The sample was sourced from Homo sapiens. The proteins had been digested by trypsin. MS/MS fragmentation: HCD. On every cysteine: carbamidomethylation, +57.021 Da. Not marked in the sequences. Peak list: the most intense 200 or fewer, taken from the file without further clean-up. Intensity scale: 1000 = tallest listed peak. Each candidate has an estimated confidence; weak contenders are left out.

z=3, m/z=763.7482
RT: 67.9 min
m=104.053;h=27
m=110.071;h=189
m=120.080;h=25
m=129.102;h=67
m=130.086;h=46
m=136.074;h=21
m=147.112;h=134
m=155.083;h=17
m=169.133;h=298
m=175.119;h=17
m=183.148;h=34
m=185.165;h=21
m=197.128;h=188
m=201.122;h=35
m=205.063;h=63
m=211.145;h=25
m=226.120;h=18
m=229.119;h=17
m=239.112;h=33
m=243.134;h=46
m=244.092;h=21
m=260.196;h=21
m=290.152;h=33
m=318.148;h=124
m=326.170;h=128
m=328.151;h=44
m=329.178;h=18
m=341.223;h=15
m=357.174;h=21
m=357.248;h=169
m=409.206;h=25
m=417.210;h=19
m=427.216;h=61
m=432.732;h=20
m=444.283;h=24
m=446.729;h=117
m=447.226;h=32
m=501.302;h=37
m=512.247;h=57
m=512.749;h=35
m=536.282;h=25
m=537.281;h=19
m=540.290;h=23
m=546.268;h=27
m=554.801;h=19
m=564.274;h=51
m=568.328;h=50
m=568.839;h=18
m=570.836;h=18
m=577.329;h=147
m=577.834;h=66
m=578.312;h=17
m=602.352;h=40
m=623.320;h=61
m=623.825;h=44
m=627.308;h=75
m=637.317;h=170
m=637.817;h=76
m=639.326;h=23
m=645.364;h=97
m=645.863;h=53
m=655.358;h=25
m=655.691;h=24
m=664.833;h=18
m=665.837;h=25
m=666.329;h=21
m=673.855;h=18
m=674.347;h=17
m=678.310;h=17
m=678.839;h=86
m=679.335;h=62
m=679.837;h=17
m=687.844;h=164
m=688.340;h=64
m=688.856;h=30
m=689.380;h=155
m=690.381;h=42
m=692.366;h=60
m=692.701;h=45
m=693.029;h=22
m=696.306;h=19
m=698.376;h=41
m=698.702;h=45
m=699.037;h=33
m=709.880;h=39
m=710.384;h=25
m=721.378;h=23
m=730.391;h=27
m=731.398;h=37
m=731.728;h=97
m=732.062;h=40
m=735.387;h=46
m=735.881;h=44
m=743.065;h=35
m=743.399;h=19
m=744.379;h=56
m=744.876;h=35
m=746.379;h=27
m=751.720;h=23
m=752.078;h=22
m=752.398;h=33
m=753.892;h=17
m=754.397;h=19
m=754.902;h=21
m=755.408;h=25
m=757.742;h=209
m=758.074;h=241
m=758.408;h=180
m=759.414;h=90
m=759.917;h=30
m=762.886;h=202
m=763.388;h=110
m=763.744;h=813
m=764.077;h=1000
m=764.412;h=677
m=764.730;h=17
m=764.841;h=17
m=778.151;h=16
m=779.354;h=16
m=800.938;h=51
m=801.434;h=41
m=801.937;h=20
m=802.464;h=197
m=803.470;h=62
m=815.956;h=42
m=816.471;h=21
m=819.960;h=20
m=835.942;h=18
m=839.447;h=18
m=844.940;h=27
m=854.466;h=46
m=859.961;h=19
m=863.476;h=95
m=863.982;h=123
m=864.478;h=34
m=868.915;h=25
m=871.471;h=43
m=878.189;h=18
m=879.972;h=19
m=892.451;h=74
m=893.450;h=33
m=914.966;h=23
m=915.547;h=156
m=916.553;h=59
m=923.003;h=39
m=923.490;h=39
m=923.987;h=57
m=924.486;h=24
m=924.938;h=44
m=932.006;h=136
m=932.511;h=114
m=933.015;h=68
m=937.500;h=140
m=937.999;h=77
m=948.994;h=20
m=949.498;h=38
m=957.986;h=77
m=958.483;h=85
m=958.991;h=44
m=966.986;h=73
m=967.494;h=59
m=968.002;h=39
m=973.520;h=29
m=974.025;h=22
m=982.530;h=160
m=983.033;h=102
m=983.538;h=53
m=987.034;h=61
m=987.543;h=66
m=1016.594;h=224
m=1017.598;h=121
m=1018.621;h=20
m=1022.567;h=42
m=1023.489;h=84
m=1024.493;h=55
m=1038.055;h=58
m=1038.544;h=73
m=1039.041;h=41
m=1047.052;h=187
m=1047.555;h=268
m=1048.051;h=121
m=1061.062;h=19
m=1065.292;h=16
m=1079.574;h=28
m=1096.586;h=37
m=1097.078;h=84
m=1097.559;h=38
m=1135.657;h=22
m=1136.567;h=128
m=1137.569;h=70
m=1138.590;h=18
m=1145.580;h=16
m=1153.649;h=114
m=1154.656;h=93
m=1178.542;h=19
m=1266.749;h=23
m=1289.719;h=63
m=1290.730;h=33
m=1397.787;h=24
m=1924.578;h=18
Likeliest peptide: PVETHSLQMLHTILSTGSPLK
Probability: 99%
PTMs: none | Explained intensity: 74% | Protein match: Acetoacetyl-CoA synthetase (AACS, Q86V21) | Position in protein: 395-415 | Taxon: Homo sapiens | Stretches of unproven order: L7-Q8
Annotated peaks:
mz,ion
764.077,parent+++ isotope
763.744,parent+++
764.412,parent+++ 2nd isotope
169.133,a2
1047.555,y19++ isotope
758.074,parent-H2O+++ isotope
1016.594,y10
757.742,parent-H2O+++
802.464,y8
110.071,imm. H
197.128,b2
1047.052,y19++
758.408,parent-H2O+++ 2nd isotope
637.317,b11++
357.248,y3
687.844,b12++
982.530,y18++
915.547,y9
689.380,y7
577.329,y11++
932.006,y17++
147.112,y1
1136.567,b10
326.170,b3
863.982,y16++ isotope
1017.598,y10 isotope
1048.051,y19++ 2nd isotope
446.729,b8++
932.511,y17++ isotope
1153.649,y11
983.033,y18++ isotope
863.476,y16++
1154.656,y11 isotope
678.839,b12-H2O++
958.483,b18-H2O++ isotope
1023.489,b9
1097.078,y20++ isotope
957.986,b18-H2O++
637.817,b11++ isotope
892.451,b8
1038.544,y19-NH3++
966.986,b18++
1137.569,b10 isotope
933.015,y17++ 2nd isotope
129.102,y1-H2O
577.834,y11++ isotope
688.340,b12++ isotope
803.470,y8 isotope
679.335,b12-H2O++ isotope
427.216,b4
967.494,b18++ isotope
916.553,y9 isotope
1038.055,y19-H2O++
512.247,b9++
744.379,b13++
1024.493,b9 isotope
983.538,y18++ 2nd isotope
564.274,b5
568.328,y11-H2O++
735.387,b13-H2O++
854.466,y16-H2O++
130.086,y1-NH3
958.991,b18-H2O++ 2nd isotope
690.381,y7 isotope
1039.041,y19-NH3++ isotope
602.352,y6
968.002,b18++ 2nd isotope
923.003,y17-H2O++
501.302,y5
1096.586,y20++
731.398,y20+++
512.749,b9++ isotope
201.122,SL internal
744.876,b13++ isotope
864.478,y16++ 2nd isotope
183.148,PL-CO internal
893.450,b8 isotope
239.112,TH internal
973.520,y18-H2O++
746.379,b7-H2O
546.268,b5-H2O
104.053,imm. M
536.282,a5
409.206,b4-H2O
211.145,PL internal
655.358,y18+++
755.408,y14-NH3++ isotope
444.283,y4
1397.787,y13
655.691,y18+++ isotope
1266.749,y12
914.966,b17-NH3++
974.025,y18-H2O++ isotope
1135.657,y11-H2O
260.196,y2
754.902,y14-NH3++
819.960,y15++
537.281,a5 isotope
329.178,SLQ internal
229.119,VE internal
679.837,b12-H2O++ 2nd isotope